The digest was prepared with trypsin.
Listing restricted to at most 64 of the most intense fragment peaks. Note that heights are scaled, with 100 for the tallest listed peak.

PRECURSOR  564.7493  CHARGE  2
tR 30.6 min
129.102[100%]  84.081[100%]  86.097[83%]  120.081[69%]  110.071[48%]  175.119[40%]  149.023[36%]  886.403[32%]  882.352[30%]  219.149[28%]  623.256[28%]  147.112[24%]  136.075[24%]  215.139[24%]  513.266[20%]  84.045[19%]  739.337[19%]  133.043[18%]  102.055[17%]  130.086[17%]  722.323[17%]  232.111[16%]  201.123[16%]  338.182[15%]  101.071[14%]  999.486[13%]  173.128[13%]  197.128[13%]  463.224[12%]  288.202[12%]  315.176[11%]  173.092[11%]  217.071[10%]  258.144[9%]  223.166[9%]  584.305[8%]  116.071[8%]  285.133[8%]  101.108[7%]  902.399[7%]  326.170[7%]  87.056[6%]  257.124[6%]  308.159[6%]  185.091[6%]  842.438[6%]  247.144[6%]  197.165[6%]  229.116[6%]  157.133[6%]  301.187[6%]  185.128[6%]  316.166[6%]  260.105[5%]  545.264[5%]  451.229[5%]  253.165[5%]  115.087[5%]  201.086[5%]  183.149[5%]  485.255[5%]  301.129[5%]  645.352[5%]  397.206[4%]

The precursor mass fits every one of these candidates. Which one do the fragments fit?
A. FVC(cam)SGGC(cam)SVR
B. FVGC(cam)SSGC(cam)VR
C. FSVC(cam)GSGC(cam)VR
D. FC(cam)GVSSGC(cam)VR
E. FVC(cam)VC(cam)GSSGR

E; FVC(cam)VC(cam)GSSGR.

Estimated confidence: 0.99
Fragment annotation:
- imm. F, 120.081
- imm. C(cam), 133.043
- y(1)+, 175.119
- a(2)+, 219.149
- b(2)+, 247.144
- y(5)+, 463.224
- y(6)+, 623.256
- y(7)+, 722.323
- y(8)+, 882.352